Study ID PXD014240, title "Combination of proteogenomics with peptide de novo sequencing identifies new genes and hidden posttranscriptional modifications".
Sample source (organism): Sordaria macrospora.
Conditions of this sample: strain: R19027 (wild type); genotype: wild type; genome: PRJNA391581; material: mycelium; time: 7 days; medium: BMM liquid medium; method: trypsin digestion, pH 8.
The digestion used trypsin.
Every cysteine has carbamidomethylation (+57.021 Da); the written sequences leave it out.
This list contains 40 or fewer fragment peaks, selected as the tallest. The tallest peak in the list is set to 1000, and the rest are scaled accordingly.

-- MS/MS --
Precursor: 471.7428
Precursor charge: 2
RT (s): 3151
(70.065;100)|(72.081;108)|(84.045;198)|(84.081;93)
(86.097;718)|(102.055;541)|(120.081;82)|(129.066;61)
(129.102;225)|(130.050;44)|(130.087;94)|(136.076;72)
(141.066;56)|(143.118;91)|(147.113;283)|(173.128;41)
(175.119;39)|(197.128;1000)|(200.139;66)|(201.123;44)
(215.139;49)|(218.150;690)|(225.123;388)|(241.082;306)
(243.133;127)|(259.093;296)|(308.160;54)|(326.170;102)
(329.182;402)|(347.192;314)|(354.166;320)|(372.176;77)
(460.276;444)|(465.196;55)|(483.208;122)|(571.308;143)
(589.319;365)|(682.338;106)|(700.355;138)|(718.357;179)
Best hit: (-17.03)-QLEELEAK - 0.99
Modifications: cyclisation to pyroglutamate on the N-terminus
Theoretical neutral mass: 941.4706 Da
Mass error: +0.5 ppm
Explained intensity: 90%
Bond coverage: 6 of 7
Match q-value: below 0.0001
From protein: Uncharacterized protein (SMACR_03465, A0A8S8ZXP4)
Residues: 990-997
Organism: Sordaria macrospora
Order not shown by the fragments: Q1-L2
Ions assigned:
a1	84.045
imm. K-NH3	84.081
imm. L/I	86.097
imm. E	102.055
y1-H2O	129.102
y1-NH3	130.087
y1	147.113
a2	197.128
y2-H2O	200.139
y2-NH3	201.123
internal LE-CO	215.139
y2	218.150
b2	225.123
internal EE-H2O	241.082
internal LE	243.133
internal EE	259.093
a3	326.170
y3-H2O	329.182
y3	347.192
b3	354.166
internal LEE	372.176
y4	460.276
b4-H2O	465.196
b4	483.208
y5-H2O	571.308
y5	589.319
y6-H2O	700.355
y6	718.357